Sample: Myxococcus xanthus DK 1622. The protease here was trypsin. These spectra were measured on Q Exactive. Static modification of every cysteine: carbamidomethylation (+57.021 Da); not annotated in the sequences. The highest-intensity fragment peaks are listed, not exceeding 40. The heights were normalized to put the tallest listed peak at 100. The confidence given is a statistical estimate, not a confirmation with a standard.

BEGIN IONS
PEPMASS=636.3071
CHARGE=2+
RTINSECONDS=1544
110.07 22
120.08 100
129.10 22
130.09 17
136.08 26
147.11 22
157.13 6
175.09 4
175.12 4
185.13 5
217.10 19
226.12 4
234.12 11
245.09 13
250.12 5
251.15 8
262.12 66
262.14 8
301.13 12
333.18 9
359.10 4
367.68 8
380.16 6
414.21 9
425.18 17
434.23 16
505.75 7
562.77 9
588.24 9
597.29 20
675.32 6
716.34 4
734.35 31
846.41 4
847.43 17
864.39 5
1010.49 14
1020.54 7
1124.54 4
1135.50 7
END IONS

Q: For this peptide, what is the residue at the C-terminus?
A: Lysine, written K.

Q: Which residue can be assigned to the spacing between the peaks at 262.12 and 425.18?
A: Taking the difference yields 163.06, in agreement with tyrosine (Y), residue mass 163.06.

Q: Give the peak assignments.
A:
147.11 y1 +K
262.14 y2 +D
333.18 y3 +A
434.23 y4 +T
597.29 y5 +Y
734.35 y6 +H
367.68 y6^2
847.43 y7 +L
505.75 y8^2 +Y
1124.54 y9 +N
562.77 y9^2
262.12 b2 +FN
425.18 b3 +Y
675.32 b5 +LH
129.10 y1-18
130.09 y1-17
716.34 y6-18
245.09 b2-17
234.12 a2
251.15 int. LH
301.13 int. HY
414.21 int. YLH
110.07 immonium H
120.08 immonium F
136.08 immonium Y

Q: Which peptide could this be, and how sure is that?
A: FNYLHYTADK, 99%

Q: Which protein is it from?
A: Molybdopterin oxidoreductase, iron-sulfur binding subunit (MXAN_6079, Q1CZF9), residues 933 to 942.

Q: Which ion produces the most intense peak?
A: Peak at m/z 120.08, assigned immonium F: the immonium ion of phenylalanine.